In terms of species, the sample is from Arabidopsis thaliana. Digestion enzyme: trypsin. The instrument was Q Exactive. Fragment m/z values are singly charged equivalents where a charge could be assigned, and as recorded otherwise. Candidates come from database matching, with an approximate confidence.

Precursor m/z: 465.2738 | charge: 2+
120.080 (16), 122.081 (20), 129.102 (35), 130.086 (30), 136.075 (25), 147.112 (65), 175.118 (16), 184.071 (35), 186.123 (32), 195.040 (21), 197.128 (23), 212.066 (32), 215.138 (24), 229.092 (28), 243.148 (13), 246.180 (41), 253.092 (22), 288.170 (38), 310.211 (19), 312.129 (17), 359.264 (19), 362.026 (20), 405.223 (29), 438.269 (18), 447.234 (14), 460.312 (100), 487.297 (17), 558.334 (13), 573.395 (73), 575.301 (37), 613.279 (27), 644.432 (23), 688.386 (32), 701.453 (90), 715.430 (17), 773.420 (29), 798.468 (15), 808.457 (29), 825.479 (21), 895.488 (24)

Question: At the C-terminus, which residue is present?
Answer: Lysine, written K.

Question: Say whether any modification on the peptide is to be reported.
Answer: No reportable modification.

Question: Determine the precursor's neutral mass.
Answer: It is 928.533 Da, since (m/z − 1.00728) × 2 gives that value.

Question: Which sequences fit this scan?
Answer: NNGAITLVK
Match confidence: confident, 99%
Also possible: -

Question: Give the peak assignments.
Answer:
| m/z | ion |
|---|---|
| 129.102 | y1-H2O |
| 130.086 | y1-NH3 |
| 147.112 | y1 |
| 197.128 | internal IT-H2O |
| 212.066 | b2-NH3 |
| 215.138 | internal IT |
| 229.092 | b2 |
| 246.180 | y2 |
| 359.264 | y3 |
| 460.312 | y4 |
| 573.395 | y5 |
| 644.432 | y6 |
| 701.453 | y7 |
| 798.468 | y8-NH3 |

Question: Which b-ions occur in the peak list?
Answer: b2.

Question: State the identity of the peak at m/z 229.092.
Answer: m/z 229.092 represents b2, namely the first 2 residues (NN), charge 1+.